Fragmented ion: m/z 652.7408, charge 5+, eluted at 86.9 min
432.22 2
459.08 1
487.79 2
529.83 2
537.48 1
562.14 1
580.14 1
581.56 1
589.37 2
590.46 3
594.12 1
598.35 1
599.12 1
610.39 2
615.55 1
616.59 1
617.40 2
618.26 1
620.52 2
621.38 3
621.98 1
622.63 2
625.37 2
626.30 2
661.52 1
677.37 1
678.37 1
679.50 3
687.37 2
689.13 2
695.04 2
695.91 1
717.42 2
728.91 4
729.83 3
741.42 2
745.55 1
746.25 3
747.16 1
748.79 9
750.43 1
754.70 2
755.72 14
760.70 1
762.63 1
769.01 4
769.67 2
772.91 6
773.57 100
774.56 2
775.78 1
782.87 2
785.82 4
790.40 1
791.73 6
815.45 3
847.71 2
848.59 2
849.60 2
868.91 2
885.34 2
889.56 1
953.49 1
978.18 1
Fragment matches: {"y12 2+": 679.50, "y13 2+ +V": 728.91, "y19 3+": 748.79}
Top hit: AVAGSHPVAVQC(cam)QE(cam)AQLVVTVHRDLFGTGR (25%); AVAGSH(cam)PVAVQC(cam)QEAQLVVTVHRDLFGTGR (10%)
The doubt is over which residue is modified.
Neutral mass: 3258.668 Da

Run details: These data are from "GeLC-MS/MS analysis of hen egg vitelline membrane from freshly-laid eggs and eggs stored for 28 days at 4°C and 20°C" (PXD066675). Source organism: Gallus gallus. The sample: strain: Lohmann Tradition laying hens; material: egg vitelline membrane; time: 28 days storage; treatment: storage at 20 °C. The proteins underwent trypsin digestion. Measurements were performed with LTQ Orbitrap Velos as the instrument. Fragment tolerance: 0.5 m/z.